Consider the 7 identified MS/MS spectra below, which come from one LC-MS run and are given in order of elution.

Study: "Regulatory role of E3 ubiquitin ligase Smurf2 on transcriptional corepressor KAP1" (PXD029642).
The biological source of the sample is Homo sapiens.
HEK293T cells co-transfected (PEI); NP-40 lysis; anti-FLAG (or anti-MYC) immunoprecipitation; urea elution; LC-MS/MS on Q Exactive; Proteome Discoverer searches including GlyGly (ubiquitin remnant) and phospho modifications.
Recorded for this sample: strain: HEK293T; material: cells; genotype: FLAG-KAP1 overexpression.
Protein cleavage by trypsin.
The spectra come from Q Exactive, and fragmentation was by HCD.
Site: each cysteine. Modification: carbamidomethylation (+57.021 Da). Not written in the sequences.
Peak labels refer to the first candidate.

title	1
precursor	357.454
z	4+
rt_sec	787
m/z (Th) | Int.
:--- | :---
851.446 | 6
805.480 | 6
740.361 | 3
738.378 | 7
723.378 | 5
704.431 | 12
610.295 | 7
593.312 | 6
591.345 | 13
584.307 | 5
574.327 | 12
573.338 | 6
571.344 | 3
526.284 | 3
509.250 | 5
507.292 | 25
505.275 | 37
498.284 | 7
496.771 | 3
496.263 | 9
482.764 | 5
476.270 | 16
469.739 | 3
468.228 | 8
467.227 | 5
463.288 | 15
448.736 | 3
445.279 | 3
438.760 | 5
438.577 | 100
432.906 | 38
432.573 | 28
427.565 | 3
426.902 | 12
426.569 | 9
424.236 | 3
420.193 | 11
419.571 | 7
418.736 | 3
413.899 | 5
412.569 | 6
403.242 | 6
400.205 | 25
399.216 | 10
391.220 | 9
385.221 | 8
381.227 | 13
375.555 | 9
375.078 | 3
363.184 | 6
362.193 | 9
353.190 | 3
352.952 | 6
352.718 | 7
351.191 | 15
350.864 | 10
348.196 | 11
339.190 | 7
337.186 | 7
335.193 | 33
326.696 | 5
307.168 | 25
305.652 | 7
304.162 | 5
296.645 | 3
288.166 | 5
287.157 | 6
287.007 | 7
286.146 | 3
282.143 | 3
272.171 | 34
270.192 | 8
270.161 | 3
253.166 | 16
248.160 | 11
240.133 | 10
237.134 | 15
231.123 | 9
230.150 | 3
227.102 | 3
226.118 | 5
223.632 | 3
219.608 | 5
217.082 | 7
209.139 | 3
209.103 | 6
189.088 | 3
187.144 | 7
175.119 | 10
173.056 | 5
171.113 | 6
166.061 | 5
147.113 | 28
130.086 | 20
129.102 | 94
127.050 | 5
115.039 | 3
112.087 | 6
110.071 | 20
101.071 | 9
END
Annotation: imm Q 101.071; imm H 110.071; y1-H2O 129.102; y1-NH3 130.086; y1 147.113; b2 171.113; y4-NH3²⁺ 223.632; y2-H2O 230.150; y2 248.160; y3 335.193; y6²⁺ 352.718; parent-H2O⁴⁺ 352.952; b7-H2O²⁺ 353.190; b7²⁺ 362.193; y10³⁺ 381.227; y7²⁺ 403.242; b8²⁺ 418.736; y11³⁺ 419.571; b12³⁺ 427.565; y12³⁺ 438.577; y8²⁺ 438.760; y4-H2O 445.279; y4 463.288; parent³⁺ 476.270; b9²⁺ 482.764; y9-H2O²⁺ 498.284; y9²⁺ 507.292; y10²⁺ 571.344; y5-H2O 573.338; y5-NH3 574.327; y5 591.345; y6 704.431; b7 723.378; y7 805.480
Call: LGDKHATLQKSTK
Confidence: 99%
Modifications: none
Elemental formula: C61H107N19O20
Monoisotopic mass: 1425.7940 Da
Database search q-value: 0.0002
From protein: Transcription intermediary factor 1-beta (TRIM28, Q13263)
Precursor neutral mass: 1425.787 Da

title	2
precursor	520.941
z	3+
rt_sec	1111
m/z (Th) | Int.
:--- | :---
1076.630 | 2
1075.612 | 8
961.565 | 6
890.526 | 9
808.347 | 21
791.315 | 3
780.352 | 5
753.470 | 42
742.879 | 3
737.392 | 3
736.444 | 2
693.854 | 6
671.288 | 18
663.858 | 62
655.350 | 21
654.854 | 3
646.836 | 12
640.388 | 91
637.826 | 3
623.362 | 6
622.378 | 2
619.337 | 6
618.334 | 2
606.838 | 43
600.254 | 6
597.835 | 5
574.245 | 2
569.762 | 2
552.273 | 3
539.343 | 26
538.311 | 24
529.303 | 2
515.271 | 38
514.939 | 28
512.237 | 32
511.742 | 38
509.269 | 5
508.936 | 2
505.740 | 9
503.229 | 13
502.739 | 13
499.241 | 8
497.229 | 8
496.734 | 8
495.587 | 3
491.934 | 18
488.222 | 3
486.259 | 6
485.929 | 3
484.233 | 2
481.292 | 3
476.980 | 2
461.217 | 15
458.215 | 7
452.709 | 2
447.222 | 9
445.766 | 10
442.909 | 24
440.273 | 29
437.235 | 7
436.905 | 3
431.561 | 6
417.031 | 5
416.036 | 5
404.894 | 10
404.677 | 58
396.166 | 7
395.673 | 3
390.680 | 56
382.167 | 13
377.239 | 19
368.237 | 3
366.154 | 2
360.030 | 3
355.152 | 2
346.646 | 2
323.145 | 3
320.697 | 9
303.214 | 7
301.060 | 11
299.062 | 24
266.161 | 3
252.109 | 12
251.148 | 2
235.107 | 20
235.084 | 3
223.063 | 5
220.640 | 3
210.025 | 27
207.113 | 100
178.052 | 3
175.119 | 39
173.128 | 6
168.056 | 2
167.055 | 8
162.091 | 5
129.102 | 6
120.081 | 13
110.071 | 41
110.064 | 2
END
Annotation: imm H 110.071; imm F 120.081; y1 175.119; a2 207.113; y3²⁺ 220.640; b2 235.107; internal HL 251.148; internal NH 252.109; internal HK 266.161; y2 303.214; y5²⁺ 320.697; internal HNA 323.145; internal NHN 366.154; y6-H2O²⁺ 368.237; y6²⁺ 377.239; b7-H2O²⁺ 395.673; b7-NH3²⁺ 396.166; b7²⁺ 404.677; y10³⁺ 404.894; y3 440.273; y11³⁺ 442.909; y7²⁺ 445.766; b8-NH3²⁺ 452.709; b8²⁺ 461.217; y8²⁺ 481.292; y12³⁺ 491.934; b9-H2O²⁺ 502.739; b9-NH3²⁺ 503.229; b9²⁺ 511.742; parent-H2O³⁺ 514.939; parent-NH3³⁺ 515.271; y9-H2O²⁺ 529.303; y9²⁺ 538.311; y4 539.343; b10-H2O²⁺ 552.273; y10-H2O²⁺ 597.835; b5 600.254; y10²⁺ 606.838; y5-H2O 622.378; y5-NH3 623.362; y5 640.388; y11-H2O²⁺ 654.854; y11-NH3²⁺ 655.350; y11²⁺ 663.858; b6 671.288; b12²⁺ 693.854; y6-NH3 736.444; y12²⁺ 737.392; y6 753.470; a7 780.352; b7-NH3 791.315; b7 808.347; y7 890.526; y8 961.565; y9 1075.612
Call: SFNHNAHLTVHKR
Confidence: 99%
Modifications: none
Elemental formula: C68H105N25O18
Monoisotopic mass: 1559.8069 Da
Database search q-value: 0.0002
From protein: Zinc finger protein 8 (ZNF8, P17098)
Precursor neutral mass: 1559.801 Da

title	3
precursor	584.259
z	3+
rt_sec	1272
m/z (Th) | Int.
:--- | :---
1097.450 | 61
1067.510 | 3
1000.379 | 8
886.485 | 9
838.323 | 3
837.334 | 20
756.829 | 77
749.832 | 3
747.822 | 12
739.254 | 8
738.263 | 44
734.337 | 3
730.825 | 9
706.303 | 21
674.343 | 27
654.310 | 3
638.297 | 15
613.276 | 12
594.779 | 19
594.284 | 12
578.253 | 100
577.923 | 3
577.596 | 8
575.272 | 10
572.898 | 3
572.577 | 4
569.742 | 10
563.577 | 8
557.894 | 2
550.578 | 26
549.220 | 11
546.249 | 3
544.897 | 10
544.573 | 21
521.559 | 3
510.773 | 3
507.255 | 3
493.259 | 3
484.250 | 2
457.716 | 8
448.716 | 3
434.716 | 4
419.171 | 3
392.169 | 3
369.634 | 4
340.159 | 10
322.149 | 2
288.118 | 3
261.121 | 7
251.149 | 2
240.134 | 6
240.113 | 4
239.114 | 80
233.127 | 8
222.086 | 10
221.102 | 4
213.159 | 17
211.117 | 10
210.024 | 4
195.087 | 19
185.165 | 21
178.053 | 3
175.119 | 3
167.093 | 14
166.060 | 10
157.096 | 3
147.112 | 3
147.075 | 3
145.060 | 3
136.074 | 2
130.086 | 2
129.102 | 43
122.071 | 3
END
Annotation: imm Y 136.074; y1 175.119; a2 211.117; b2-H2O 221.102; internal PY-CO 233.127; b2 239.114; internal PY 261.121; internal TGE 288.118; b3-H2O 322.149; b3 340.159; y6²⁺ 369.634; y3 392.169; y7²⁺ 419.171; b8-H2O²⁺ 448.716; b8²⁺ 457.716; b9²⁺ 507.255; y9²⁺ 549.220; y14³⁺ 550.578; parent-H2O³⁺ 578.253; y10²⁺ 613.276; b6 654.310; y12²⁺ 706.303; b7-NH3 734.337; y6 738.263; y13-H2O²⁺ 747.822; y13²⁺ 756.829; y7 837.334; y8 1000.379; y9 1097.450
Call: THTGEKPYVCGECGR
Confidence: 99%
Modifications: only the fixed ones
Elemental formula: C71H111N23O25S2
Monoisotopic mass: 1749.7563 Da
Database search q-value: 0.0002
From protein: Zinc finger protein 589 (ZNF589, Q86UQ0)
Precursor neutral mass: 1749.755 Da

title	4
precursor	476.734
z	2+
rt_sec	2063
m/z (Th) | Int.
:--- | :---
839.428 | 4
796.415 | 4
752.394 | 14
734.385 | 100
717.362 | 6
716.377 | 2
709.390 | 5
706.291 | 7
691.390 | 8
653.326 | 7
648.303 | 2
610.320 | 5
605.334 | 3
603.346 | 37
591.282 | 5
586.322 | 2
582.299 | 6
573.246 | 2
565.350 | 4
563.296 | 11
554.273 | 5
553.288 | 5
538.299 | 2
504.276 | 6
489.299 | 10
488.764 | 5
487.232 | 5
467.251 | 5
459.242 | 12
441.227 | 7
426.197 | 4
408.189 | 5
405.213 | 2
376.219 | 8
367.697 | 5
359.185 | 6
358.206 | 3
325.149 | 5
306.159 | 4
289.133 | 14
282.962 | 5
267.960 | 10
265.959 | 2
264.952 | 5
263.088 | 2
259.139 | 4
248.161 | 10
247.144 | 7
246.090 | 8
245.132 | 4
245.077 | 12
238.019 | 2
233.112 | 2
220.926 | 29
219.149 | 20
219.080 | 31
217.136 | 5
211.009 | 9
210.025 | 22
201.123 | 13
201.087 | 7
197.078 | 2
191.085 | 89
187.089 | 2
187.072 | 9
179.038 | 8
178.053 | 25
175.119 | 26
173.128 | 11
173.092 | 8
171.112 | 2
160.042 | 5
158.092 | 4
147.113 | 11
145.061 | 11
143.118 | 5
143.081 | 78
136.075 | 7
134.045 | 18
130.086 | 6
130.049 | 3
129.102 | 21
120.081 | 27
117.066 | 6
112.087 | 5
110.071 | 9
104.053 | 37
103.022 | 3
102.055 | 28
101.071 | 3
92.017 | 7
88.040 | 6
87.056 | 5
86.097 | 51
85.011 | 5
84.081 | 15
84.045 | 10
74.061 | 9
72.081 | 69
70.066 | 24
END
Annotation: imm T 74.061; imm Q-NH3 84.045; imm K-NH3 84.081; imm L/I 86.097; imm N 87.056; imm Q 101.071; imm M 104.053; y1-H2O 129.102; y1-NH3 130.086; y1 147.113; a2 191.085; b2 219.080; y2 248.161; y3-H2O 358.206; y6²⁺ 367.697; y3 376.219; internal MNLQ 487.232; y4 489.299; y5-NH3 586.322; y5 603.346; y6-H2O 716.377; y6-NH3 717.362; y6 734.385
Call: SMMNLQTK
Confidence: 99%
Modifications: none
Elemental formula: C38H69N11O13S2
Monoisotopic mass: 951.4518 Da
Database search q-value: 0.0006
From protein: DNA topoisomerase 1 (TOP1, P11387)
Precursor neutral mass: 951.453 Da

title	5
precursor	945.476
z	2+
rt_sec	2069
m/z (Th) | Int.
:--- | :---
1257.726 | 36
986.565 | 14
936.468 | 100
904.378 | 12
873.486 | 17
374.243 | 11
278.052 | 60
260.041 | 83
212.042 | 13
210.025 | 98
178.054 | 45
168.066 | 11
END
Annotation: y3 374.243; y7 873.486; parent-H2O²⁺ 936.468; y8 986.565; y11 1257.726
Call: ECQSQSLALKEQNNLK
Confidence: 90%
Modifications: only the fixed ones
Elemental formula: C77H132N24O29S
Monoisotopic mass: 1888.9313 Da
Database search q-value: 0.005
From protein: Zinc finger protein 8 (ZNF8, P17098)
Precursor neutral mass: 1888.937 Da

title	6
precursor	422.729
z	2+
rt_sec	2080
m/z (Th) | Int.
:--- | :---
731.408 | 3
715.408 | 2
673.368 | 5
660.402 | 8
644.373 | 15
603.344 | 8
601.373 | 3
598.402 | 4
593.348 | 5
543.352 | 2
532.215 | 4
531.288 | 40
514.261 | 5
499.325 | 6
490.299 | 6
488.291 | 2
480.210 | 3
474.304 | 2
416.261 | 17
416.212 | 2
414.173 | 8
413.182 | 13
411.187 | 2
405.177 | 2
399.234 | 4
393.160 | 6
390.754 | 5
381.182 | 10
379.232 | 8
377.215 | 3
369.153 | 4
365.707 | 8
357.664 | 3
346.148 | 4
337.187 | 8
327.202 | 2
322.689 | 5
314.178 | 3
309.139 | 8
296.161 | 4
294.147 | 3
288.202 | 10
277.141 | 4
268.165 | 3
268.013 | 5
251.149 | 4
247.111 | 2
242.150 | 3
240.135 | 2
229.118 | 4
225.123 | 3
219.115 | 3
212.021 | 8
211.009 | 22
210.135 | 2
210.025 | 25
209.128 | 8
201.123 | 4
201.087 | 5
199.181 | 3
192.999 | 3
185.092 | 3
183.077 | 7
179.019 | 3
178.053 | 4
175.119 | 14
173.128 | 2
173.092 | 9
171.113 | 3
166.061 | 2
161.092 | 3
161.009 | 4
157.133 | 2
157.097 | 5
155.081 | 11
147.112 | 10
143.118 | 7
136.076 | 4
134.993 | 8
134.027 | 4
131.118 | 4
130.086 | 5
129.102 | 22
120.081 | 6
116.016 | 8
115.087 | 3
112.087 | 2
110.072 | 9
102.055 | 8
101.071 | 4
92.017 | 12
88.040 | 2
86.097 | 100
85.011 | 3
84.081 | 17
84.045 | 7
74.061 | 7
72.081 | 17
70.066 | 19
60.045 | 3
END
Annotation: imm E-H2O 84.045; imm L/I 86.097; imm D 88.040; imm Q 101.071; a1 102.055; imm R-NH3 112.087; a2 173.092; y1 175.119; b2-H2O 183.077; b2 201.087; y2 288.202; b3-H2O 296.161; y5-NH3²⁺ 314.178; y5²⁺ 322.689; y3-NH3 399.234; b4-H2O 411.187; y3 416.261; y4-NH3 514.261; y4 531.288; y5 644.373; y6 715.408
Call: EALDQLR
Confidence: 99%
Modifications: none
Elemental formula: C35H61N11O13
Monoisotopic mass: 843.4450 Da
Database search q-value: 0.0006
From protein: Neurotrophin receptor-interacting factor homolog (ZNF274, Q96GC6)
Precursor neutral mass: 843.443 Da

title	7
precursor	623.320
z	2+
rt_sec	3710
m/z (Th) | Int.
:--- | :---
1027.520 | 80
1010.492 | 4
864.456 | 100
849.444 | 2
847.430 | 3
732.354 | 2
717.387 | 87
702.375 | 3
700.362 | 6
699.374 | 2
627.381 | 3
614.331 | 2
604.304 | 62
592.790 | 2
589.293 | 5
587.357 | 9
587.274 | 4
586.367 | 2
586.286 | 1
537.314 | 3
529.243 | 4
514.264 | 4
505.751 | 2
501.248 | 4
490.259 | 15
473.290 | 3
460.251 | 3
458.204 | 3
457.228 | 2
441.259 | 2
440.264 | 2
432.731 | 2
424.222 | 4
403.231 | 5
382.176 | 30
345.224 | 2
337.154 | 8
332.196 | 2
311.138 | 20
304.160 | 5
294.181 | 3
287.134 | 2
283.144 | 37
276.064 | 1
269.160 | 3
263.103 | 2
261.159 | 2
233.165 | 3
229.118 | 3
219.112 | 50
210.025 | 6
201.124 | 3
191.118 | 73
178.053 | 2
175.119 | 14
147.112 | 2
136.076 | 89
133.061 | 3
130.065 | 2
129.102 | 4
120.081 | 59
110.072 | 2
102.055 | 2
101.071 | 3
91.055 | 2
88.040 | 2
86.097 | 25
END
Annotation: imm L/I 86.097; imm E 102.055; imm F 120.081; imm Y 136.076; y1 175.119; a2 191.118; internal VE-CO 201.124; b2 219.112; internal VE 229.118; internal FL-CO 233.165; internal FL 261.159; internal FY-CO 283.144; y2-NH3 287.134; y2 304.160; internal FY 311.138; b3 382.176; y3 403.231; y7-NH3²⁺ 424.222; y7²⁺ 432.731; internal FYF 458.204; y4 490.259; a4 501.248; y8-NH3²⁺ 505.751; y8²⁺ 514.264; b4 529.243; y5-NH3 587.274; y5 604.304; y6-H2O 699.374; y6-NH3 700.362; y6 717.387; y7-NH3 847.430; y7 864.456; y8-NH3 1010.492; y8 1027.520
Call: AFYFLNSVER
Confidence: 99%
Modifications: none
Elemental formula: C59H84N14O16
Monoisotopic mass: 1244.6190 Da
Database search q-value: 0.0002
From protein: Zinc finger protein 669 (ZNF669, Q96BR6)
Precursor neutral mass: 1244.625 Da